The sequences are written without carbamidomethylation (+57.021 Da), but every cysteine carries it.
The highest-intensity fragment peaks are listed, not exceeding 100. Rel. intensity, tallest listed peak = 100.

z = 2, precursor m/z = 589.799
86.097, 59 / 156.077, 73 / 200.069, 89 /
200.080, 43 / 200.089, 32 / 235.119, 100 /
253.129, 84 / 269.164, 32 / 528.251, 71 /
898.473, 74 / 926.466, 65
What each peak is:
  156.077 y1+ +H
  253.129 y2+ +P
  528.251 b4+
  926.466 b8+
  235.119 y2-H2O+
  898.473 a8+
  86.097 immonium L/I
Proposed peptide: RQQDPSTLPH [highly likely]
Elemental formula: C49H79N17O17
Calculated monoisotopic mass: 1177.5840 Da
Backbone bonds with an ion: 3 of 9
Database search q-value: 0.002
Neutral mass: 1177.583 Da
Order not shown by the fragments: R1-D4, P5-L8

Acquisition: In terms of species, the sample is from Rattus norvegicus. Sample details: method: nanoLC-MS/MS, data-dependent acquisition, label-free. The peptides result from digestion with trypsin.